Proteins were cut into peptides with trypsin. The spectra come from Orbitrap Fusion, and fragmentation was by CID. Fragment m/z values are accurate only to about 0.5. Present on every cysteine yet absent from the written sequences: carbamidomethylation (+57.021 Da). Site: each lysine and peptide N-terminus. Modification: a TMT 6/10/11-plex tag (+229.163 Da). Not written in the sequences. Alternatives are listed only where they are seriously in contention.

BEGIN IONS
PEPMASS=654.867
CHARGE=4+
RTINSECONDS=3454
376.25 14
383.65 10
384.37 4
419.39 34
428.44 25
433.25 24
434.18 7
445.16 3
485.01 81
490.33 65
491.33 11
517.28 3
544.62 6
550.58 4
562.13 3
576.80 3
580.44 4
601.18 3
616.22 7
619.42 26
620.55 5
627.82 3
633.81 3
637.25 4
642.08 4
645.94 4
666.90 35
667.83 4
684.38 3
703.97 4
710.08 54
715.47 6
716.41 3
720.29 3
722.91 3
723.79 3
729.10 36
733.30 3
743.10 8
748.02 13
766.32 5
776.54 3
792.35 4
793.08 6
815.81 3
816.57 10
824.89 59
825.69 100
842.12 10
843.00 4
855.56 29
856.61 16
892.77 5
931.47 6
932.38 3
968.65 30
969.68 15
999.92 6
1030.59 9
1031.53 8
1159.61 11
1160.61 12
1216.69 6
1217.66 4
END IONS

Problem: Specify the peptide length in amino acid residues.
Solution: 21 residues long.

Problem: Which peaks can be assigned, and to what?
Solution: {"y1 +K": 376.25, "y2 +G": 433.25, "y3 +G": 490.33, "y4 +E": 619.42, "y8++": 517.28, "y13++": 776.54, "y14++ +P": 824.89, "b6": 855.56, "b6++": 428.44, "b7 +L": 968.65, "b7++": 485.01, "b12++": 743.10, "b14++ +VV": 842.12, "y2 13C": 434.18, "y3 13C": 491.33, "y4 13C": 620.55, "b6 13C": 856.61, "b7 13C": 969.68}

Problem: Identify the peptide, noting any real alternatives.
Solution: PWGITALPSGQFVVTDVEGGK
Match confidence: 0.99

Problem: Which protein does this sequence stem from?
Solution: E3 ubiquitin-protein ligase TRIM32 (TRIM32, Q13049), residues 472 to 492.

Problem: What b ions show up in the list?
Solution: b6, b7, b12 and b14.

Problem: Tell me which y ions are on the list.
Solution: y1, y2, y3, y4, y8, y13 and y14.